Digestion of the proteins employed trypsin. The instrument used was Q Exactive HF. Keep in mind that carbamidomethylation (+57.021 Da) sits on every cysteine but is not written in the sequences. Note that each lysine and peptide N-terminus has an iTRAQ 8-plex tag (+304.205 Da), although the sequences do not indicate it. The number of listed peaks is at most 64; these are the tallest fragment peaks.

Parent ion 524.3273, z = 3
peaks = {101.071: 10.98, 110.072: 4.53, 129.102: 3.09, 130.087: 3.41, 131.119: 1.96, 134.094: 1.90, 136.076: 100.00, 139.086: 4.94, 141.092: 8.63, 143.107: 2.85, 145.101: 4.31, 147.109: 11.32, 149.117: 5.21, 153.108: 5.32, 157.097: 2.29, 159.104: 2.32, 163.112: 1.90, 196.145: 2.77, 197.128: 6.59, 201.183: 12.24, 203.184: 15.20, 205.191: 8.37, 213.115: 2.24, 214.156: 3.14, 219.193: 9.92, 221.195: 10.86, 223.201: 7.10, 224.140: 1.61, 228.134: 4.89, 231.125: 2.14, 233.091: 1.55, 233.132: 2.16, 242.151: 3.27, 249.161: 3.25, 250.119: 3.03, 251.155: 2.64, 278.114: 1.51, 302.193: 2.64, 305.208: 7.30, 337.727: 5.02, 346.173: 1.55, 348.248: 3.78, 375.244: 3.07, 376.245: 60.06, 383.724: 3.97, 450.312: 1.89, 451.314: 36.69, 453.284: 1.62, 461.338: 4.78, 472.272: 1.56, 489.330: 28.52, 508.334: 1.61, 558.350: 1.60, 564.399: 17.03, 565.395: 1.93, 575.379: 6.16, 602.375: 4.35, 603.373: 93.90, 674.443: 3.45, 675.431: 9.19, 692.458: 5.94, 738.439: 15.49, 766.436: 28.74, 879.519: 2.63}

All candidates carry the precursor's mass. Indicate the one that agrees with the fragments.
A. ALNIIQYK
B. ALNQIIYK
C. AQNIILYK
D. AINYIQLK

D, sequence AINYIQLK. In terms of matched b and y ions, the counts are 4 for A, 4 for B, 2 for C and 8 for D.

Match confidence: 0.99
Peak assignments: 136.076 -> immonium Y, 603.373 -> b3, 376.245 -> b1, 451.314 -> y1, 766.436 -> b4, 489.330 -> b2, 564.399 -> y2, 738.439 -> a4, 101.071 -> immonium Q, 675.431 -> y3-NH3, 305.208 -> tag ion, 575.379 -> a3, 692.458 -> y3, 228.134 -> int. IN, 461.338 -> a2, 348.248 -> a1, 674.443 -> y3-H2O, 242.151 -> int. IQ, 214.156 -> int. IQ-CO, 250.119 -> int. NY-CO, 879.519 -> b5, 278.114 -> int. NY